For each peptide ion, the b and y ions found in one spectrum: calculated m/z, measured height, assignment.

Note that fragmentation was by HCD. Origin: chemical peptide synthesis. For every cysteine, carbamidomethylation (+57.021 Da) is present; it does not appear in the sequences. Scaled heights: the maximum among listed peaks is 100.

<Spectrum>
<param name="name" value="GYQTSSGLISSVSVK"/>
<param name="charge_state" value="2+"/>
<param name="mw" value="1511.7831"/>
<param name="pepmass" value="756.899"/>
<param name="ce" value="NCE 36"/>
<m_z>147.113 221.092 246.181 333.213 349.151 432.282 450.198 519.314 606.346 719.430 832.514 889.535 976.567 1063.599 1164.647 1292.706</m_z>
<RelativeIntensity>41.0 62.0 19.0 78.0 28.0 28.0 10.0 41.0 100.0 56.0 13.0 45.0 41.0 51.0 47.0 4.0</RelativeIntensity>
<ion>"y1" "b2" "y2" "y3" "b3" "y4" "b4" "y5" "y6" "y7" "y8" "y9" "y10" "y11" "y12" "y13"</ion>
</Spectrum>

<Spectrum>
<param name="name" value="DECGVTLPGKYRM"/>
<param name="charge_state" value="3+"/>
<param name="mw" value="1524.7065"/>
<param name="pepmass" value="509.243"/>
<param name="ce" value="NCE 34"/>
<m_z>150.058 245.077 306.159 327.673 376.200 405.107 432.742 462.129 469.223 483.265 532.800 561.310 597.318 641.326 654.339 751.392 864.476 965.524 1064.592</m_z>
<RelativeIntensity>3.0 24.0 2.0 1.0 73.0 5.0 9.0 2.0 7.0 13.0 6.0 25.0 4.0 14.0 15.0 100.0 9.0 16.0 2.0</RelativeIntensity>
<ion>"y1" "b2" "y2" "y5++" "y6++" "b3" "y7++" "b4" "y3" "y8++" "y9++" "y10++" "y4" "y11++" "y5" "y6" "y7" "y8" "y9"</ion>
</Spectrum>

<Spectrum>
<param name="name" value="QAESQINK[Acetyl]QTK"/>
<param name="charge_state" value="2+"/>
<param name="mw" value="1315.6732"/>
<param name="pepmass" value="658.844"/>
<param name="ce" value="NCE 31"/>
<m_z>147.113 200.103 248.160 329.146 376.219 416.178 451.259 546.325 660.367 773.452 901.510 988.542 1117.585 1170.575 1188.622</m_z>
<RelativeIntensity>26.0 31.0 32.0 18.0 19.0 9.0 3.0 39.0 100.0 79.0 26.0 56.0 45.0 17.0 17.0</RelativeIntensity>
<ion>"y1" "b2" "y2" "b3" "y3" "b4" "y7++" "y4" "y5" "y6" "y7" "y8" "y9" "b10" "y10"</ion>
</Spectrum>

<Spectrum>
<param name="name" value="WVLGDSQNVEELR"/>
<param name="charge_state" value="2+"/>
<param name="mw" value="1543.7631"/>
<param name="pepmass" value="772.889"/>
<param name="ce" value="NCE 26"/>
<m_z>175.119 286.155 288.203 399.239 417.246 456.261 545.262 546.288 571.287 573.773 630.315 645.357 658.320 679.849 759.400 887.458 900.421 974.490 999.489 1089.517 1128.532 1146.539 1257.575 1259.623 1358.691</m_z>
<RelativeIntensity>7.0 76.0 10.0 13.0 8.0 2.0 1.0 17.0 5.0 2.0 64.0 8.0 2.0 4.0 16.0 10.0 1.0 25.0 2.0 15.0 3.0 68.0 2.0 100.0 6.0</RelativeIntensity>
<ion>"y1" "b2" "y2" "b3" "y3" "b4" "y9++" "y4" "b5" "y10++" "y11++" "y5" "b6" "y12++" "y6" "y7" "b8" "y8" "b9" "y9" "b10" "y10" "b11" "y11" "y12"</ion>
</Spectrum>

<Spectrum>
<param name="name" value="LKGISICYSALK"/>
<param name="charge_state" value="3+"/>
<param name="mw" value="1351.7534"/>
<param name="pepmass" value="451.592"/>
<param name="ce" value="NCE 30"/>
<m_z>147.113 242.186 260.197 299.208 331.234 371.184 412.292 418.266 499.324 581.329 612.408 620.342 741.360 772.439 854.444 941.476</m_z>
<RelativeIntensity>30.0 13.0 23.0 6.0 16.0 14.0 5.0 59.0 41.0 85.0 19.0 6.0 100.0 6.0 5.0 4.0</RelativeIntensity>
<ion>"y1" "b2" "y2" "b3" "y3" "y6++" "b4" "y4" "b5" "y5" "b6" "y11++" "y6" "b7" "y7" "y8"</ion>
</Spectrum>

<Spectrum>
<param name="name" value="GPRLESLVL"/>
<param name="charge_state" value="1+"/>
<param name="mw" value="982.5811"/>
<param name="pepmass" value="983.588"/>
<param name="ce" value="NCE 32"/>
<m_z>155.081 311.183 553.309 753.425 829.514 852.494</m_z>
<RelativeIntensity>16.1 87.1 100.0 48.4 32.3 77.4</RelativeIntensity>
<ion>"b2" "b3" "b5" "b7" "y7" "b8"</ion>
</Spectrum>

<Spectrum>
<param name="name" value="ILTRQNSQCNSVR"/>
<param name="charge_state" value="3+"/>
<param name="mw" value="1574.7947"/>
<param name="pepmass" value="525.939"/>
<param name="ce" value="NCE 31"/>
<m_z>175.119 227.175 274.187 318.150 361.219 407.233 475.262 484.324 624.797 635.293 675.321 726.426 731.863 763.352 813.458 850.384 941.516 1092.485</m_z>
<RelativeIntensity>10.0 11.0 1.0 2.0 4.0 4.0 8.0 2.0 3.0 23.0 100.0 5.0 55.0 6.0 3.0 4.0 3.0 1.0</RelativeIntensity>
<ion>"y1" "b2" "y2" "y5++" "y3" "b7++" "y4" "b4" "y10++" "y5" "y11++" "b6" "y12++" "y6" "b7" "y7" "b8" "y9"</ion>
</Spectrum>

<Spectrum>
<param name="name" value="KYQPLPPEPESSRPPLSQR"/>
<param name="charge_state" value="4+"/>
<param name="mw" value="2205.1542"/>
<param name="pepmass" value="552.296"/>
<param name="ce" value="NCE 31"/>
<m_z>175.119 259.142 292.166 315.684 364.211 412.737 418.558 420.224 493.923 514.286 517.277 526.274 578.807 627.333 630.361 691.855 697.399 727.414 740.381 788.908 953.509</m_z>
<RelativeIntensity>4.0 1.0 1.0 6.0 10.0 2.0 36.0 13.0 3.0 20.0 13.0 38.0 16.0 100.0 39.0 7.0 5.0 3.0 37.0 24.0 8.0</RelativeIntensity>
<ion>"y1" "b4++" "b2" "b5++" "b6++" "b7++" "y11+++" "b3" "y13+++" "y9++" "b4" "y14+++" "y10++" "y11++" "b5" "y12++" "y6" "b6" "y13++" "y14++" "b8"</ion>
</Spectrum>

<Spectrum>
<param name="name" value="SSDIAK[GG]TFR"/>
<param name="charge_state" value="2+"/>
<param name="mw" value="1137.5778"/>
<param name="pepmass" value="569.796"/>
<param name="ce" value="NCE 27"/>
<m_z>175.071 175.119 290.098 322.187 368.709 403.182 423.235 425.251 474.219 482.764 526.280 665.373 716.357 736.410 817.405 849.494 964.521</m_z>
<RelativeIntensity>8.0 8.0 48.0 9.0 6.0 10.0 25.0 12.0 6.0 12.0 8.0 40.0 8.0 100.0 2.0 23.0 24.0</RelativeIntensity>
<ion>"b2" "y1" "b3" "y2" "y5++" "b4" "y3" "y6++" "b5" "y7++" "y8++" "y4" "b6" "y5" "b7" "y6" "y7"</ion>
</Spectrum>

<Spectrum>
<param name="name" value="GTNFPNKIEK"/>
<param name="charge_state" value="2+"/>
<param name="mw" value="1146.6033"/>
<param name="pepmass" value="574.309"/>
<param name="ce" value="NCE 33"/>
<m_z>147.113 159.076 273.119 276.155 364.719 389.239 420.188 438.253 495.274 517.241 517.334 545.798 631.377 728.430 759.378 872.462 875.499 989.541 1001.505</m_z>
<RelativeIntensity>14.0 8.0 19.0 9.0 7.0 8.0 5.0 7.0 6.0 2.0 6.0 3.0 8.0 100.0 2.0 7.0 20.0 11.0 5.0</RelativeIntensity>
<ion>"y1" "b2" "b3" "y2" "y6++" "y3" "b4" "y7++" "y8++" "b5" "y4" "y9++" "y5" "y6" "b7" "b8" "y7" "y8" "b9"</ion>
</Spectrum>

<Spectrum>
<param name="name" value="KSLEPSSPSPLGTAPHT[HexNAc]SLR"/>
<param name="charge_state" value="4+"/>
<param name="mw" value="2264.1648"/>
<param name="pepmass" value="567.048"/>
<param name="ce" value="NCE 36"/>
<m_z>175.119 216.134 288.203 329.218 365.193 375.235 408.714 451.577 457.241 458.261 492.759 571.794 628.336 642.346 676.862 679.362 720.378 725.383 729.378 793.912 816.421 913.463 984.511 1085.559 1142.580 1255.664</m_z>
<RelativeIntensity>12.0 3.0 3.0 2.0 2.0 3.0 3.0 30.0 18.0 48.0 3.0 24.0 12.0 21.0 34.0 18.0 4.0 6.0 96.0 3.0 7.0 100.0 18.0 7.0 28.0 4.0</RelativeIntensity>
<ion>"y1" "b2" "y2" "b3" "b7++" "y3" "y5++" "y11+++" "y6++" "b4" "y7++" "y9++" "y10++" "b6" "y11++" "y4" "y12++" "b15++" "b7" "b16++" "y5" "b9" "y7" "y8" "y9" "y10"</ion>
</Spectrum>

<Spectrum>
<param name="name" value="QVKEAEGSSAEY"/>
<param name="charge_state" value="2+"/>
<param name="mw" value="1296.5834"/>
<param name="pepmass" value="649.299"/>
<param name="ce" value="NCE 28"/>
<m_z>182.081 228.134 311.124 382.161 415.206 458.722 469.193 494.241 556.309 558.762 613.246 685.352 742.373 829.405 916.437 987.474 1070.464 1116.517</m_z>
<RelativeIntensity>100.0 18.6 41.9 9.3 9.3 34.9 4.7 25.6 11.6 44.2 7.0 20.9 14.0 18.6 25.6 55.8 27.9 32.6</RelativeIntensity>
<ion>"y1" "b2" "y2" "y3" "b8++" "b9++" "y4" "b10++" "b5" "b11++" "y6" "b6" "b7" "b8" "b9" "b10" "y10" "b11"</ion>
</Spectrum>

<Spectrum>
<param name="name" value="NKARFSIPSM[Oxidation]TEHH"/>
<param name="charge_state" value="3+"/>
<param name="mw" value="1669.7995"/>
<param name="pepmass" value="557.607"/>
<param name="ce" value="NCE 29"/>
<m_z>156.077 293.136 352.696 379.150 409.238 427.677 457.764 501.280 523.226 679.320 689.843 704.384 714.838 757.293 817.468 854.346</m_z>
<RelativeIntensity>74.5 8.5 10.6 2.1 27.7 100.0 4.3 4.3 10.6 4.3 2.1 14.9 23.4 19.2 55.3 44.7</RelativeIntensity>
<ion>"y1" "y2" "b6++" "y6++" "b7++" "y7++" "b8++" "b9++" "y4" "y11++" "b12++" "b6" "y12++" "y6" "b7" "y7"</ion>
</Spectrum>

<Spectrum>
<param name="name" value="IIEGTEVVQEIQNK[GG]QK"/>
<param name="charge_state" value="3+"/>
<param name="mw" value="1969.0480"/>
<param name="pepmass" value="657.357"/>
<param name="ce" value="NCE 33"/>
<m_z>147.113 227.175 275.171 517.309 631.352 643.330 742.398 759.411 872.495 1001.537 1129.596 1211.652 1228.664 1327.733</m_z>
<RelativeIntensity>14.0 61.0 15.0 24.0 60.0 12.0 57.0 73.0 79.0 98.0 100.0 18.0 95.0 25.0</RelativeIntensity>
<ion>"y1" "b2" "y2" "y3" "y4" "b6" "b7" "y5" "y6" "y7" "y8" "b11" "y9" "y10"</ion>
</Spectrum>